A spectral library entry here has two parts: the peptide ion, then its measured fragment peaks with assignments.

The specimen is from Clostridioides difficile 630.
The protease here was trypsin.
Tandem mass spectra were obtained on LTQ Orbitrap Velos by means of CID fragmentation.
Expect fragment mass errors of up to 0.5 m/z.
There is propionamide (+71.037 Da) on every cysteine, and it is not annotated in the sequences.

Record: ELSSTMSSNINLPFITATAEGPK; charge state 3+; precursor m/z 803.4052
557.47 | 134; 566.49 | 837 y11 2+; 602.40 | 292 y6; 630.51 | 177 b12-H2O 2+; 639.49 | 326 b12 2+
673.22 | 374 y7; 737.30 | 143; 745.71 | 217; 746.33 | 140; 759.64 | 194
760.51 | 148; 761.53 | 214 b14 2+; 764.63 | 170; 765.49 | 146; 770.34 | 225
771.22 | 186; 772.14 | 138; 774.42 | 650 y8; 775.42 | 260 y8 13C; 776.42 | 187
781.73 | 270; 782.66 | 348; 783.63 | 159; 784.74 | 149; 785.54 | 561
786.43 | 270; 787.76 | 323; 788.60 | 177; 789.39 | 251; 790.36 | 153
791.47 | 701; 792.33 | 405; 794.08 | 610; 795.08 | 174; 850.71 | 134
859.64 | 185 b16-H2O 2+; 868.64 | 215 b16 2+; 871.47 | 141; 880.75 | 215 y17 2+; 887.54 | 196 y9
895.54 | 177; 937.31 | 183 b9; 946.01 | 298; 955.20 | 176; 974.27 | 140
975.30 | 200; 981.40 | 208; 990.29 | 139 b19 2+; 994.01 | 799; 994.82 | 375
1032.46 | 177 b10-H2O; 1034.69 | 137 y10; 1040.18 | 196 y20 2+; 1050.56 | 136 b10; 1054.85 | 272
1083.91 | 164; 1113.84 | 154; 1131.61 | 999 y11 or b22 2+; 1132.65 | 440; 1164.42 | 216
1259.72 | 143; 1260.65 | 140; 1277.65 | 386 b12; 1278.73 | 260 b12 13C
Certainty: near certain, 99%